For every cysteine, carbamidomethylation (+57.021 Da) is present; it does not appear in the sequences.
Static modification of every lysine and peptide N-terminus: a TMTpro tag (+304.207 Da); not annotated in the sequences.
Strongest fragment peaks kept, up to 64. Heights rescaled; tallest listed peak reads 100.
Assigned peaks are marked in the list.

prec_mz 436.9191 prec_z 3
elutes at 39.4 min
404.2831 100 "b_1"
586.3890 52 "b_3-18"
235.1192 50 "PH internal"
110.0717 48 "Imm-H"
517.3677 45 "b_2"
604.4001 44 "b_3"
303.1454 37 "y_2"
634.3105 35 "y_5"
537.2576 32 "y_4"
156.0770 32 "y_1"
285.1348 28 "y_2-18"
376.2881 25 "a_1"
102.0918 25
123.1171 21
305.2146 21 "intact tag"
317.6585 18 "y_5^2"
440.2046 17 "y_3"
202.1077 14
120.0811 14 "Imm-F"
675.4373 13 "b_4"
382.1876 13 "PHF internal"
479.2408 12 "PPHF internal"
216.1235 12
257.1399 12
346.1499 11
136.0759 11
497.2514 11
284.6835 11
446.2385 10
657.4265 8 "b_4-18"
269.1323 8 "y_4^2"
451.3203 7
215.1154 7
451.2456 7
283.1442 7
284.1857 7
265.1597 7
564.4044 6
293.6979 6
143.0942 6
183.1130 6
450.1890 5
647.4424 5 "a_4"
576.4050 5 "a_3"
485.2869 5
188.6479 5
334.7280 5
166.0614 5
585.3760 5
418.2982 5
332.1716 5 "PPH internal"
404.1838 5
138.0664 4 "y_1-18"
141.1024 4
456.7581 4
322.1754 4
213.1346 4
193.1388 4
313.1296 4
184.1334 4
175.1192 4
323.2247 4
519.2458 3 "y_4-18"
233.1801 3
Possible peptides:
* VLSAPPHFH, firm, 99%
Modifications: only the fixed ones
Formula: C56[13C]7H94N14[15N]2O14
Monoisotopic mass: 1307.7311 Da
Matched intensity: 71%
Cleavages seen: 8 of 8
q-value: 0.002
From protein: Elongation factor 1-gamma (EEF1G, P26641)
Residues: 31-39
Protein's organism: Homo sapiens

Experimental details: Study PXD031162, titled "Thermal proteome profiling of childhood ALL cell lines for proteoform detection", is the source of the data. The material is from Homo sapiens. Recorded for this sample: material: cells; health: childhood B cell precursor acute lymphoblastic leukemia; extract: soluble protein after heat treatment; fraction: 55. Digested with trypsin. Setup: Q Exactive HF, HCD.